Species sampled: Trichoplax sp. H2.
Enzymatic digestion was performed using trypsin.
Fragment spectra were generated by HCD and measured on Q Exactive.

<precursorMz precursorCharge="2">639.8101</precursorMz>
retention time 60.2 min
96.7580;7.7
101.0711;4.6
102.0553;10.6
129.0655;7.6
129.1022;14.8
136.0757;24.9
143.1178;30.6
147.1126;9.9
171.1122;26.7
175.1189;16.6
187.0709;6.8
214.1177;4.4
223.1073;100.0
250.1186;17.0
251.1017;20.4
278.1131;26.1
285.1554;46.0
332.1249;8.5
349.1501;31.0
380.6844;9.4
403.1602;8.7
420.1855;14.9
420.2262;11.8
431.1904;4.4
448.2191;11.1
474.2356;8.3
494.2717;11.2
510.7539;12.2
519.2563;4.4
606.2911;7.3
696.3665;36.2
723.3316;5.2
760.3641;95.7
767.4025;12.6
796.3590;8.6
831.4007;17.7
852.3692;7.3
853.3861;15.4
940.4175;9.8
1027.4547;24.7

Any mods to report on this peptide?
Yes, it carries oxidation on M9.

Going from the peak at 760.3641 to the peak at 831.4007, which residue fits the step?
Gap of 71.0366 observed, consistent with residue mass 71.0371 for alanine (A).

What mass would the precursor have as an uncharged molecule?
Take the m/z, subtract 1.00728, multiply what remains by 2, and you get 1277.606 Da.

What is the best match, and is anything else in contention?
AVNYAPGPM(+15.99)NTK (confident)

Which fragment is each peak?
147.1126 y1
606.2911 y5
760.3641 y7
380.6844 y7^2
831.4007 y8
171.1122 b2
285.1554 b3
448.2191 b4
519.2563 b5
129.1022 y1-H2O
696.3665 y7-CH4SO
767.4025 y8-CH4SO
431.1904 b4-NH3
143.1178 a2
420.2262 a4
349.1501 internal NYA
136.0757 immonium Y

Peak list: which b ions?
b2, b3, b4 and b5.

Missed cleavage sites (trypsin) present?
There are none.